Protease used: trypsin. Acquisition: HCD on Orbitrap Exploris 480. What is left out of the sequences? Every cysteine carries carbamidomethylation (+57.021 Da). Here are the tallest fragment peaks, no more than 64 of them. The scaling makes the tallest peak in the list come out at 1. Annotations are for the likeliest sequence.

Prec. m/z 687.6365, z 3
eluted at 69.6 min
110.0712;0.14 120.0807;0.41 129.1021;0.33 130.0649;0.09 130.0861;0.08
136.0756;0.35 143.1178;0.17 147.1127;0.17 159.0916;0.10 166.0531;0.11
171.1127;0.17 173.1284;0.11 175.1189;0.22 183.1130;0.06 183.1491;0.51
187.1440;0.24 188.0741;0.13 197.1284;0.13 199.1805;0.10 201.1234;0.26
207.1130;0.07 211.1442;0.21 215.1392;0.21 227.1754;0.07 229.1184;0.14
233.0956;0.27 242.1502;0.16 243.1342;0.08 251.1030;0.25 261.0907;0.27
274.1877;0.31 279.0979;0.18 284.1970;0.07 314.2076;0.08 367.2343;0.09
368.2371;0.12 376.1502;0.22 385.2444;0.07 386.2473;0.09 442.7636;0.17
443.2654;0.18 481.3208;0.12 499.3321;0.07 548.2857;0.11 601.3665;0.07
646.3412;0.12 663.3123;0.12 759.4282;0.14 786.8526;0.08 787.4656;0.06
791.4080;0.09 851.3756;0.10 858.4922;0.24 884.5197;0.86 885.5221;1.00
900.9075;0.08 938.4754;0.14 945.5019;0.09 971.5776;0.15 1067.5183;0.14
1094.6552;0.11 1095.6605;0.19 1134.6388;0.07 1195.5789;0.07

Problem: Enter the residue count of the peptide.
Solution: The peptide is 16 residues long.

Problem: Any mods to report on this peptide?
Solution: The answer is no.

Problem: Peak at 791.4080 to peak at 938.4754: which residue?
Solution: Observed difference: 147.0674. Matching residue: phenylalanine (F). Residue mass: 147.0684.

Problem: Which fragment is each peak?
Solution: 175.1189 (y1), 548.2857 (y4), 663.3123 (y5), 791.4080 (y6), 938.4754 (y7), 1067.5183 (y8), 1195.5789 (y9), 786.8526 (y12++), 851.3756 (y13++), 900.9075 (y14++), 261.0907 (b2), 233.0956 (a2), 120.0807 (F immonium)

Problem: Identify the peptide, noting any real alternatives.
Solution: MEVEDDFQEFKDMIER (99%)
Likely interfering peptide: GLAYIVLAEEGIK, 2+, precursor 688.40. Ions: 147.1127 (y1), 171.1127 (b2), 242.1502 (b3), 646.3412 (y6), 759.4282 (y7), 858.4922 (y8), 971.5776 (y9), 1134.6388 (y10)